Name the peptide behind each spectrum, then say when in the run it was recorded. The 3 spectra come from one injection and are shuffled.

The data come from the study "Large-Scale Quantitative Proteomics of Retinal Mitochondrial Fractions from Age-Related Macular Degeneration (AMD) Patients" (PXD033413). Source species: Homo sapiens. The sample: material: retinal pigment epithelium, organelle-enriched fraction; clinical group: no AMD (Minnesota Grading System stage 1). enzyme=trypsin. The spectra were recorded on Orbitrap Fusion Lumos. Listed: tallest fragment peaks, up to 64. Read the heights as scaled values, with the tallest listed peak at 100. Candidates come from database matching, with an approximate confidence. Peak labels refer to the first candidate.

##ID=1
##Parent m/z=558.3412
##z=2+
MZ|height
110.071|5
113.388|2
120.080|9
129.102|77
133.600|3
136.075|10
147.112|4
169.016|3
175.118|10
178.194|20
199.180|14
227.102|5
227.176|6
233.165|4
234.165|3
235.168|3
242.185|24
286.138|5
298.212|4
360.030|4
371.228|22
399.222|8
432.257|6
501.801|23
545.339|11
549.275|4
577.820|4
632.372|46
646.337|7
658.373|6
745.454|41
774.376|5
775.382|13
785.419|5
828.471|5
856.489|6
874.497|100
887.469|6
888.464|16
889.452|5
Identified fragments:
mz,ion
175.118,y1+ +R
432.257,y4+ +SAV
545.339,y5+ +L
632.372,y6+ +S
745.454,y7+ +I
874.497,y8+ +E
501.801,y9++ +K
242.185,b2+ +LK
371.228,b3+ +E
856.489,y8-H2O+
Best candidate: LKEISLSAVR
Conf.: very strong
Recorded at 44.2 min

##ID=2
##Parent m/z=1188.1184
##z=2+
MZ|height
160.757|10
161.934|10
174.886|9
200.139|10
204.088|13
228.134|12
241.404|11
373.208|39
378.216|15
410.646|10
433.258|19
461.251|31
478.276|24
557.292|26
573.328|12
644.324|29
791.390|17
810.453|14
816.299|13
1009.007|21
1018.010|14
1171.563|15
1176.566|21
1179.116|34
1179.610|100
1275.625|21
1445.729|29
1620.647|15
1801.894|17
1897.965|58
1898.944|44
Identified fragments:
mz,ion
373.208,y3+ +PEK
557.292,y5+ +PS
644.324,y6+ +S
791.390,y7+ +F
1275.625,y11+
1445.729,y13+ +AV
1897.965,y17+
1018.010,y18++ +H
228.134,b2+ +QV
478.276,b4+ +IH
1009.007,y18-H2O++
461.251,b4-NH3+
200.139,a2+
1179.116,p-H2O++
1179.610,p-NH3++
Best candidate: QVIHPNQIAVVQEQFSPSPEK
Conf.: very strong
Recorded at 72.3 min

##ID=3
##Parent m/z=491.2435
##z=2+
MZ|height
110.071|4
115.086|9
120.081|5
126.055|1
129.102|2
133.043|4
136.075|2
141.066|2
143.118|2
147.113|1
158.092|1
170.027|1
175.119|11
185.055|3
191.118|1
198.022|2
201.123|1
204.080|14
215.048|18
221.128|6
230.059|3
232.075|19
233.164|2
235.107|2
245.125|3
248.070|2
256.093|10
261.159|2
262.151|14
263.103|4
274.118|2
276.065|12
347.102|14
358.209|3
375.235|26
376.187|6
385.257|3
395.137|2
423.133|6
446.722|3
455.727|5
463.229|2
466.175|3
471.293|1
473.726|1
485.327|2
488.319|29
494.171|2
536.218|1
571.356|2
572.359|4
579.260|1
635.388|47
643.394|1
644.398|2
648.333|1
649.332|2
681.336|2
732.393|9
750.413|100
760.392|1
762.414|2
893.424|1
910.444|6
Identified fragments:
mz,ion
175.119,y1+ +R
262.151,y2+ +S
375.235,y3+ +L
488.319,y4+ +L
635.388,y5+ +F
750.413,y6+ +D
910.444,y7+ +C(cam)
455.727,y7++
232.075,b2+ +AC(cam)
347.102,b3+ +D
494.171,b4+ +F
158.092,y1-NH3+
245.125,y2-NH3+
358.209,y3-NH3+
471.293,y4-NH3+
893.424,y7-NH3+
446.722,y7-H2O++
204.080,a2+
466.175,a4+
201.123,int(LS)
233.164,int(FL-CO)
235.107,int(DF-CO)
248.070,int(C(cam)D-CO)
261.159,int(FL)
263.103,int(DF)
276.065,int(C(cam)D)
376.187,int(DFL)
423.133,int(C(cam)DF)
536.218,int(C(cam)DFL)
120.081,imm(F)
133.043,imm(C(cam))
Best candidate: AC(cam)DFLLSR
Conf.: very strong
Recorded at 60.3 min